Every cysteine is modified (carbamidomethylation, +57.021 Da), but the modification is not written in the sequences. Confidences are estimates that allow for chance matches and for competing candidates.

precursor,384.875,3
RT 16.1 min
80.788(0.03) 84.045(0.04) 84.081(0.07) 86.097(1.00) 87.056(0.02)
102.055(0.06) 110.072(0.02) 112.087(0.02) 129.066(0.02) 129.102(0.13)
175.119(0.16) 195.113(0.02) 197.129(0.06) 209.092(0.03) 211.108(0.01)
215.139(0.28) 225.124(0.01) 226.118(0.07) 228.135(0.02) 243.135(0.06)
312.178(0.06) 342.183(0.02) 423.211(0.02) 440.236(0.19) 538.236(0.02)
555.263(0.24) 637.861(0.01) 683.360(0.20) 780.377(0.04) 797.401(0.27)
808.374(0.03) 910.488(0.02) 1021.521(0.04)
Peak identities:
175.12 → y1
312.18 → y2
440.24 → y3
555.26 → y4
683.36 → y5
342.18 → y5(2+)
797.40 → y6
910.49 → y7
243.14 → b2
423.21 → y3-17
538.24 → y4-17
780.38 → y6-17
1021.52 → y8-18
225.12 → b2-18
215.14 → a2
228.14 → internal IN
84.05 → imm E-18
84.08 → imm K-17
86.10 → imm L/I
87.06 → imm N
102.06 → imm E
110.07 → imm H
112.09 → imm R-17
Proposed sequence: IEINKDQHR
Probability correct: 0.99
Modifications: none
Molecular formula: C48H81N17O16
Theoretical neutral mass: 1151.6047 Da
Explained intensity: 88%
Bonds covered: 7 of 8
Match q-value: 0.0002
From protein: Putative heat shock protein 70 (Hsp70) (G4V910)
Location: 519-527
Precursor neutral mass: 1151.603 Da

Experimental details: Material from Schistosoma mansoni was analysed. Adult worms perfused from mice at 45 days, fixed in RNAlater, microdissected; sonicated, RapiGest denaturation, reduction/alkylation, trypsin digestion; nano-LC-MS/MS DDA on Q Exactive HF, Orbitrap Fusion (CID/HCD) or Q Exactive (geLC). Recorded for this sample: material: esophageal fragment; time: adult, 45 days after mouse infection. Peptides were produced with trypsin as the protease.